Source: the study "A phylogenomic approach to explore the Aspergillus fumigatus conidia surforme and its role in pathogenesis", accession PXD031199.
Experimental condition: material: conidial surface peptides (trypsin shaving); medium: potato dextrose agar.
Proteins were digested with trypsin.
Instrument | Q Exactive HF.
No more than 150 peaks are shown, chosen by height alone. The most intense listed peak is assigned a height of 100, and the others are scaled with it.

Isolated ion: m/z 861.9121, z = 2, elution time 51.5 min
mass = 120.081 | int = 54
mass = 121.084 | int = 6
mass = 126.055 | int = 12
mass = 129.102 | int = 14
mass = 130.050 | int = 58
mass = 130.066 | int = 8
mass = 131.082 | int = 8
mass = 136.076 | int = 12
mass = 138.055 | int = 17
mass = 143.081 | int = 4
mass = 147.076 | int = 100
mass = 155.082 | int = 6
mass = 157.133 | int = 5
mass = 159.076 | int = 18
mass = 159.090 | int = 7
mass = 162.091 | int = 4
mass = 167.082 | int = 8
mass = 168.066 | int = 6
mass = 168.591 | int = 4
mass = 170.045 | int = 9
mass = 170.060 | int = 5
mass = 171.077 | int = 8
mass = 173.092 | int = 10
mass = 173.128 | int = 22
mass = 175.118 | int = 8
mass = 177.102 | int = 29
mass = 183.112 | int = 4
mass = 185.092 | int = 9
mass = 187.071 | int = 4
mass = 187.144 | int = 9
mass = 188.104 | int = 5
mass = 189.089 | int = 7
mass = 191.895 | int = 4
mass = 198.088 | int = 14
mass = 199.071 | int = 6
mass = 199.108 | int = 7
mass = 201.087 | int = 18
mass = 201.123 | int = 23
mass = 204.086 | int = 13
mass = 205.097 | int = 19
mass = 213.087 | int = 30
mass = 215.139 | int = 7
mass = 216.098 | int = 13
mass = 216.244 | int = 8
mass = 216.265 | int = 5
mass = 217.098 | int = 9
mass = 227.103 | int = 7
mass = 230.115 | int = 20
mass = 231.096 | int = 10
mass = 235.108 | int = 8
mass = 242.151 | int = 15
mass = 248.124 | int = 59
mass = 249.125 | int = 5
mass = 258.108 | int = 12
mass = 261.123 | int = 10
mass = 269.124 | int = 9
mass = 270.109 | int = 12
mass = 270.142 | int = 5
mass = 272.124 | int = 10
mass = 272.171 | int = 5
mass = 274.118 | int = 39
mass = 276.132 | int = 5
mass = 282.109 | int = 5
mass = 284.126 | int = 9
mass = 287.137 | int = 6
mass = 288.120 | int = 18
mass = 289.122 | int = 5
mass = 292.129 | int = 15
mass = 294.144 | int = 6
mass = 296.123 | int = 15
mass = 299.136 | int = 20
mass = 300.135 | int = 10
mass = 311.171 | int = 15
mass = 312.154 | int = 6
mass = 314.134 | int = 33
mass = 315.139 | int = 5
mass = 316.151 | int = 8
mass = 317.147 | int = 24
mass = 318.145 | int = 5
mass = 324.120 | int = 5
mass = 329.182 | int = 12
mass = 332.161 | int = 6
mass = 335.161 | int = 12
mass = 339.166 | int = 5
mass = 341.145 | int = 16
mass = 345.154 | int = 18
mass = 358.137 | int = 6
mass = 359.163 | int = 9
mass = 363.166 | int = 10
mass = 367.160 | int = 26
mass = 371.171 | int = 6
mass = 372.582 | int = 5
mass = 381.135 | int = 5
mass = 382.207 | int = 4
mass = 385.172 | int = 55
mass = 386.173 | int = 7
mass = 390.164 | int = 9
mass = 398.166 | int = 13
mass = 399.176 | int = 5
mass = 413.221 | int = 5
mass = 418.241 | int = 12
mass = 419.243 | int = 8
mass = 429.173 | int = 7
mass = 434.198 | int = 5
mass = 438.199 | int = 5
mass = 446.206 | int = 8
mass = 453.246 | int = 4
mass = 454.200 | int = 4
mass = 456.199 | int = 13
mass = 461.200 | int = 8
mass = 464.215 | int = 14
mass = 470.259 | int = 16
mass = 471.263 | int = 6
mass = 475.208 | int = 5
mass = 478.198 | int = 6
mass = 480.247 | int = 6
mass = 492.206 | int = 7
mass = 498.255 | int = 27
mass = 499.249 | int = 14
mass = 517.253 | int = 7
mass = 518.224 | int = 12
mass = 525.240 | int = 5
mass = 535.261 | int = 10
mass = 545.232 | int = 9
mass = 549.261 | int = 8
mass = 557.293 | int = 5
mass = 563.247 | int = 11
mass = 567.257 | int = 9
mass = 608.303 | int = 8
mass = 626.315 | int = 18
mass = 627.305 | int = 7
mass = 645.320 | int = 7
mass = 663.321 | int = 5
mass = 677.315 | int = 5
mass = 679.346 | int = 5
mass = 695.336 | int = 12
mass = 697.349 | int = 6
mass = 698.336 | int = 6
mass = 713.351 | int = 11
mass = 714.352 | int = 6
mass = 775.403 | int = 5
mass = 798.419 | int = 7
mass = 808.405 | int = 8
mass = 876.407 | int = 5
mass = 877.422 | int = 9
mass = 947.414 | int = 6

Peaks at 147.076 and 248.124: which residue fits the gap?
The match is threonine (T): gap 101.048, residue mass 101.048.

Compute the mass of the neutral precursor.
1721.810 Da, from (m/z − 1.00728) × 2.

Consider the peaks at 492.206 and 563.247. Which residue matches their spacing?
The residue matching the gap of 71.041 is alanine (A), residue mass 71.037.

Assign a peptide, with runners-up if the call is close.
GFSAEAPDTAIQSLSTQ
Match confidence: 0.99

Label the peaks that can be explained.
147.076 y1; 248.124 y2; 205.097 b2; 292.129 b3; 363.166 b4; 492.206 b5; 563.247 b6; 947.414 b10; 130.050 y1-NH3; 230.115 y2-H2O; 231.096 y2-NH3; 317.147 y3-H2O; 645.320 y6-H2O; 274.118 b3-H2O; 345.154 b4-H2O; 545.232 b6-H2O; 177.102 a2; 464.215 a5; 270.109 internal-SAE-H2O; 272.124 internal-AEA; 284.126 internal-APD; 288.120 internal-SAE; 296.123 internal-PDT-H2O; 311.171 internal-IQS-H2O; 314.134 internal-PDT; 329.182 internal-IQS; 385.172 internal-APDT; 498.255 internal-PDTAI; 626.315 internal-PDTAIQ; 120.081 imm(F); 121.084 imm(F) iso1; 249.125 y2 iso1; 289.122 internal-SAE iso1; 315.139 internal-PDT iso1; 386.173 internal-APDT iso1

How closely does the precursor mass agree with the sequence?
Using the theoretical m/z of 861.9127, one obtains an error of -0.7 ppm.